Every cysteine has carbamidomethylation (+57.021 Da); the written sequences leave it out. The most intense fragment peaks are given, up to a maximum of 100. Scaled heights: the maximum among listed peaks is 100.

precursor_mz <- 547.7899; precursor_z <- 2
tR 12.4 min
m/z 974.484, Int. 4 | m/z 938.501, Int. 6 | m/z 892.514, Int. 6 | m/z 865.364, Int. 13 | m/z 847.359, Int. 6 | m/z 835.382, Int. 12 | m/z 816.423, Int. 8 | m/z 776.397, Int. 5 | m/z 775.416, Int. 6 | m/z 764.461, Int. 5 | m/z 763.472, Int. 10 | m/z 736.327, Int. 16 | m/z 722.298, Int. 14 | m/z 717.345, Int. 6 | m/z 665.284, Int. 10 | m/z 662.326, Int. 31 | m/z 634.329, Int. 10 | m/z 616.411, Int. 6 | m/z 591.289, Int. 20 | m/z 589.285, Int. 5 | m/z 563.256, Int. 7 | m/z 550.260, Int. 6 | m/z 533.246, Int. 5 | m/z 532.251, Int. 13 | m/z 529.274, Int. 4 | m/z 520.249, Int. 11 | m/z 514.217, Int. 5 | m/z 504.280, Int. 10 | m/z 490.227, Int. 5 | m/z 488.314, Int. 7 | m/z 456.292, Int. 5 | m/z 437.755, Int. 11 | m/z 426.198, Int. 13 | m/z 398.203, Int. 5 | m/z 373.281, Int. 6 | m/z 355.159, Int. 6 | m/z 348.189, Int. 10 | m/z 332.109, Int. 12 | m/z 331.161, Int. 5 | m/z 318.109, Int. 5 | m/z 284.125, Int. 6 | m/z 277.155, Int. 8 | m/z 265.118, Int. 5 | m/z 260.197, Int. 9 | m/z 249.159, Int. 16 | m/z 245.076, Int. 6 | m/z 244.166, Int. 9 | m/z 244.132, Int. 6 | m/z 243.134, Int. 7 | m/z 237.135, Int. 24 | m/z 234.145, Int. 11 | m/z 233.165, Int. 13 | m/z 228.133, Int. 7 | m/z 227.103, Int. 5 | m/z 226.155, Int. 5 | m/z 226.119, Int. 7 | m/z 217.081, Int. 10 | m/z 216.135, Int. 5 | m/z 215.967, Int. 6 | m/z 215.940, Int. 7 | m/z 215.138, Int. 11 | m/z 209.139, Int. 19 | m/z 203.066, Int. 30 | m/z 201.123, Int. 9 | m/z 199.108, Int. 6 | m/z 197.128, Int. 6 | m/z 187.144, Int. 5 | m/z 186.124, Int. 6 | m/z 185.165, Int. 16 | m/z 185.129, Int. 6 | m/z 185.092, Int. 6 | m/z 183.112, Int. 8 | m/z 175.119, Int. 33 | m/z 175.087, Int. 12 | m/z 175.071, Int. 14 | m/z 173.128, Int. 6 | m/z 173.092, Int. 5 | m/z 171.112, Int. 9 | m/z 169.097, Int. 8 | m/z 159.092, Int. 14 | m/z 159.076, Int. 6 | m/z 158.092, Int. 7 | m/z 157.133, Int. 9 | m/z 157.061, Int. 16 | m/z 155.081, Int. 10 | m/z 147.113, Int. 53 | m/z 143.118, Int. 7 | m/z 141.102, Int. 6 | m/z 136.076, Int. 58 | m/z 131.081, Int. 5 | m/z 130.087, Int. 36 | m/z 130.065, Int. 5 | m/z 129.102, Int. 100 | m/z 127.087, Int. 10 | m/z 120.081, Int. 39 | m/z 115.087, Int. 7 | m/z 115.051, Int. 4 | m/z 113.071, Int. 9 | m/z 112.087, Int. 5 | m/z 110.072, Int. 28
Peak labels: imm(F) = 120.081, y1-H2O = 129.102, y1-NH3 = 130.087, y1 = 147.113, a2 = 175.071, b2 = 203.066, y2 = 260.197, b3 = 332.109, y3 = 373.281, y7-H2O++ = 437.755, int(FKDI) = 504.280, b6 = 722.298, y6 = 763.472, b7 = 835.382, y7 = 892.514
Possible identities:
1) SDEFKDIIK (99%)
PTMs: none
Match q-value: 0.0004
Protein: fumarate hydratase (LOC100821540, I1H5P4)
Residues: 205-213
Neutral mass: 1093.565 Da
Residues whose order the peaks leave open: S1-D2, F4-D6

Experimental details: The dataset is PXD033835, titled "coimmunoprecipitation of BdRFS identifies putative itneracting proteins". Material from Brachypodium distachyon was analysed. The proteins had been digested by trypsin. Mass spectrometer: Q Exactive HF. Fragmentation method: HCD.